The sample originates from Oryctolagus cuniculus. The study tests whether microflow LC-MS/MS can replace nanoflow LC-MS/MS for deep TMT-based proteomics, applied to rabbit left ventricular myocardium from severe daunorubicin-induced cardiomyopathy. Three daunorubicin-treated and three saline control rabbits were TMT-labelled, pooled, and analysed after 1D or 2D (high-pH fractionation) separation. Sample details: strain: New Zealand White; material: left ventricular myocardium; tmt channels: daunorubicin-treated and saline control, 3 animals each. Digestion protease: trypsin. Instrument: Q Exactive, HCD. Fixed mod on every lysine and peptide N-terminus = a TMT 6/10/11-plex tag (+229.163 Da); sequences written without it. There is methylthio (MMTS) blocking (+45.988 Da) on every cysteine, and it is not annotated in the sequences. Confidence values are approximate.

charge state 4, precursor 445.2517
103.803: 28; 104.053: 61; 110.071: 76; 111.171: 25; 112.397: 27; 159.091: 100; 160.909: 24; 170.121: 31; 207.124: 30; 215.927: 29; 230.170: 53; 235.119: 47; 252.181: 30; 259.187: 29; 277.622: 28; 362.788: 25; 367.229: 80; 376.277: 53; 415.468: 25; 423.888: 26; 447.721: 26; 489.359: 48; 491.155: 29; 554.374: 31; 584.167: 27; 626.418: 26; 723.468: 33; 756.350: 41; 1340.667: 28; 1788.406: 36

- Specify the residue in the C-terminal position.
  It is lysine (K).

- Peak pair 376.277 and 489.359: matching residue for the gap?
  The difference is 113.082, which corresponds to leucine or isoleucine (L/I), residue mass 113.084.

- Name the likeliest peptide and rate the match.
  HMEEWIPHLK (confidence 99%)

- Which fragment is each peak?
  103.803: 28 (n/a); 104.053: 61 (imm M); 110.071: 76 (imm H); 111.171: 25 (n/a); 112.397: 27 (n/a); 159.091: 100 (imm W); 160.909: 24 (n/a); 170.121: 31 (n/a); 207.124: 30 (internal PH-CO); 215.927: 29 (n/a); 230.170: 53 (intact tag); 235.119: 47 (internal PH); 252.181: 30 (n/a); 259.187: 29 (n/a); 277.622: 28 (n/a); 362.788: 25 (n/a); 367.229: 80 (b1); 376.277: 53 (y1); 415.468: 25 (n/a); 423.888: 26 (n/a); 447.721: 26 (n/a); 489.359: 48 (y2); 491.155: 29 (n/a); 554.374: 31 (n/a); 584.167: 27 (n/a); 626.418: 26 (y3); 723.468: 33 (y4); 756.350: 41 (b4); 1340.667: 28 (n/a); 1788.406: 36 (n/a)